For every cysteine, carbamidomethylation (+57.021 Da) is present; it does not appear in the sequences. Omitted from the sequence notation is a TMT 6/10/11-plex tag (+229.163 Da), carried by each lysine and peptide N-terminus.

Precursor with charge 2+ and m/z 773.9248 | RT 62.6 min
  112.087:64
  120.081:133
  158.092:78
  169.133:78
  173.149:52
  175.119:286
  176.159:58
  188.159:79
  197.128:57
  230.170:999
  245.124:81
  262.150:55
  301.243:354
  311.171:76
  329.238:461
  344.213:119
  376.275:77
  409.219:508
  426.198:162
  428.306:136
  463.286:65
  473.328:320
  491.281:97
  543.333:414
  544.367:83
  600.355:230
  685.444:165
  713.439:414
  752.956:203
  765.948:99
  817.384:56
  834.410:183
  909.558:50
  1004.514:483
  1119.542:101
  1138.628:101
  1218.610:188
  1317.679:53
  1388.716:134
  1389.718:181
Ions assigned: 230.170 is intact tag, 409.219 is y3, 1004.514 is y9, 329.238 is b1, 543.333 is b3, 713.439 is b5, 301.243 is a1, 175.119 is y1, 600.355 is b4, 1218.610 is y11, 834.410 is y7, 685.444 is a5, 426.198 is internal PVND, 428.306 is b2, 120.081 is immonium F, 1138.628 is b9, 1119.542 is y10, 245.124 is y2-NH3, 169.133 is internal PV-CO, 158.092 is y1-NH3, 311.171 is internal PVN, 112.087 is immonium R-NH3, 197.128 is internal PV, 817.384 is y7-NH3, 262.150 is y2, 909.558 is b7
Top hit: VVDGLPVNDFSR
Estimated confidence: almost certain, 99%
Elemental formula: C66[13C]4H112N17[15N]O21
Calculated monoisotopic mass: 1545.8354 Da
Error: -0.2 ppm
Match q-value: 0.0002
From protein: Malate dehydrogenase (MDH1, I3KGB1)
Precursor neutral mass: 1545.835 Da

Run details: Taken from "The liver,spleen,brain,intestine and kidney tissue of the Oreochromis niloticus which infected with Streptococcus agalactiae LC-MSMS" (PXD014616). Source organism: Oreochromis niloticus niloticus. Sample conditions: fraction: 10. Digest: trypsin. The spectra come from Q Exactive, and fragmentation was by HCD.